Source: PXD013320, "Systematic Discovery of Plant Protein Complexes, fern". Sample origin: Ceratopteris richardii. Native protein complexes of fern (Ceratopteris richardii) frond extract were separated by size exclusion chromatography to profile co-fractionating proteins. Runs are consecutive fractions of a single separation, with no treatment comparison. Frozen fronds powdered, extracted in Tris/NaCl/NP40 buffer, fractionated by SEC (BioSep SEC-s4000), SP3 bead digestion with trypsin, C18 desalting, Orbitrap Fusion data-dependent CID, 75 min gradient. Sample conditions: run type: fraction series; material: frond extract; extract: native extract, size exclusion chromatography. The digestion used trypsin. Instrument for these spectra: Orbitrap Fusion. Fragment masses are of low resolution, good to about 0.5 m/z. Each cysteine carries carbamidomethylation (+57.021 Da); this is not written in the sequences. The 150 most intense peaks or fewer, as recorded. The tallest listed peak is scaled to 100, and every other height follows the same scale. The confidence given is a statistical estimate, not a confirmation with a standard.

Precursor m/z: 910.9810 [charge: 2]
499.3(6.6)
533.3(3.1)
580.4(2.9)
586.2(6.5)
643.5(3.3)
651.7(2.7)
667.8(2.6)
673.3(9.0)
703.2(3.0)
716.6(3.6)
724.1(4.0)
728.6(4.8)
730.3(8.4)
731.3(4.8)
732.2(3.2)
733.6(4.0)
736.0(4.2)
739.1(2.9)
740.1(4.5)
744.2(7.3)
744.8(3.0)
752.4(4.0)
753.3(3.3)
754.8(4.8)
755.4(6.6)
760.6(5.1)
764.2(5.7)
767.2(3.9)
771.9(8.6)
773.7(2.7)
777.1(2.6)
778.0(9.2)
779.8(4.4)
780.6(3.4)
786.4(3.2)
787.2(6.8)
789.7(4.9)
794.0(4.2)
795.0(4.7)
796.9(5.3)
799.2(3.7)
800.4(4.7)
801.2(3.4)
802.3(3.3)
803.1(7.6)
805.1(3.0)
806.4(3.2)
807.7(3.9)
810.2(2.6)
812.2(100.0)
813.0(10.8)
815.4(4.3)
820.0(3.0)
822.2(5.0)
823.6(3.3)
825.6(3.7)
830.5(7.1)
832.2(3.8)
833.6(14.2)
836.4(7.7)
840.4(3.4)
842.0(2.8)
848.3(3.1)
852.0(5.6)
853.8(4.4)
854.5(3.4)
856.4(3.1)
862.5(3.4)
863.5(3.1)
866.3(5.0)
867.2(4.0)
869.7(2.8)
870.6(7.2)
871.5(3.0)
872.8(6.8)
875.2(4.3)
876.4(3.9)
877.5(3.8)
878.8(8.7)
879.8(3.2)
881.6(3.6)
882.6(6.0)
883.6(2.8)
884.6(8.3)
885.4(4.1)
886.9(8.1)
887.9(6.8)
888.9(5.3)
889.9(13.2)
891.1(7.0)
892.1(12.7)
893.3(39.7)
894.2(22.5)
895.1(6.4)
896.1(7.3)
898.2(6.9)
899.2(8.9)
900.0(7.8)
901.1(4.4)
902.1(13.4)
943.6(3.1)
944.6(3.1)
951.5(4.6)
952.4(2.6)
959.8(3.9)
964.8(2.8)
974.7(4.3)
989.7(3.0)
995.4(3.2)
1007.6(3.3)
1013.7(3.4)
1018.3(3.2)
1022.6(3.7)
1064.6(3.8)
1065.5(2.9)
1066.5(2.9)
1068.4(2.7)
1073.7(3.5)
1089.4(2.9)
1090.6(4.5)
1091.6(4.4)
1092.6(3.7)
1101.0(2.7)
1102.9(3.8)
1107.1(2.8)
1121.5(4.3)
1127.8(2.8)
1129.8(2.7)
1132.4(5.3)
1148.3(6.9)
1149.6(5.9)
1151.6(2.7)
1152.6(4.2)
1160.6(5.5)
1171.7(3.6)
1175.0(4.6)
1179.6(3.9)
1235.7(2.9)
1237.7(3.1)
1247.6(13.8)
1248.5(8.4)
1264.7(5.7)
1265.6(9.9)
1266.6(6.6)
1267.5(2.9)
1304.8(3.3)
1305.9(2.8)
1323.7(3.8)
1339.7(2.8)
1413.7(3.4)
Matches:
1. VVPIFSGGLDYSSPVQR | very high, 99%
Modified residues: none
Precursor error: +0.3 ppm
Intensity explained: 22%
Bond coverage: 7 of 16
Species: Ceratopteris richardii
Measured neutral mass: 1819.947 Da
Stretches of unproven order: P3-F5, S6-L9, P14-R17
Identified fragments:
499.3	y4
673.3	y6
812.2	y15 2+
836.4	y7
870.6	b9
871.5	b9 isotope
902.1	prec-H2O 2+
1235.7	b12
1247.6	y12-H2O
1248.5	y12-H2O isotope
1265.6	y12
1266.6	y12 isotope